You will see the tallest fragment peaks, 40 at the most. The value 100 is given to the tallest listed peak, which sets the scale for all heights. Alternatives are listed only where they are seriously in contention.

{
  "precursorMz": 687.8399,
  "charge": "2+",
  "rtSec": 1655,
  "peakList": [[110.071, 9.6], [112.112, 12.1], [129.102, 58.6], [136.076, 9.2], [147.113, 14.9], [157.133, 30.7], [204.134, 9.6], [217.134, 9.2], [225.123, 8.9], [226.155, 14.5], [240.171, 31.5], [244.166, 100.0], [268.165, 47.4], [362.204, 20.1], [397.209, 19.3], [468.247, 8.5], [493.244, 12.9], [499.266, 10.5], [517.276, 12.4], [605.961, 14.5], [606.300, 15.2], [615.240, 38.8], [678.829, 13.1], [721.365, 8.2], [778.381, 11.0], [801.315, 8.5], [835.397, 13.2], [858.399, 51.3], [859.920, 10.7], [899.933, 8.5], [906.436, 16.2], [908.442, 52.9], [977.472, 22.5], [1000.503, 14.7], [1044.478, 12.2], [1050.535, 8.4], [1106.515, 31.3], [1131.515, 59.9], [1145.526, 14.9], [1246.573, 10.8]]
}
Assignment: KTTWPWESDPK
Probability correct: 99%
Calculated mass: 1373.6616 Da; Precursor mass error: +2.7 ppm; Intensity explained: 47%; Bonds covered: 6 of 10; Source protein: Preprotein translocase, SecE subunit (Amuc_1047, B2UQY8); Residues: 18-28; Taxon: Akkermansia muciniphila; Observed mass: 1373.665 Da; Residues whose order the peaks leave open: P5-D9
Explained peaks: y2 = 244.17, b9 = 1131.52, y1-H2O = 129.10, y7 = 858.40, int. PWESD = 615.24, y9 = 1145.53, y1 = 147.11, y2-H2O = 226.16, parent-H2O^2+ = 678.83, b4 = 517.28, y8 = 1044.48, y10 = 1246.57, b4-H2O = 499.27

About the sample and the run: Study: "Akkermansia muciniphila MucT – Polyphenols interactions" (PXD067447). Organism(s): Akkermansia muciniphila ATCC BAA-835. Sample conditions: strain: MucT (ATCC BAA-835); material: cells; medium: basal medium; treatment: vehicle control; time: 12 h. Protease used: trypsin. Peptides were fragmented with HCD and the spectra were recorded on Orbitrap Exploris 480.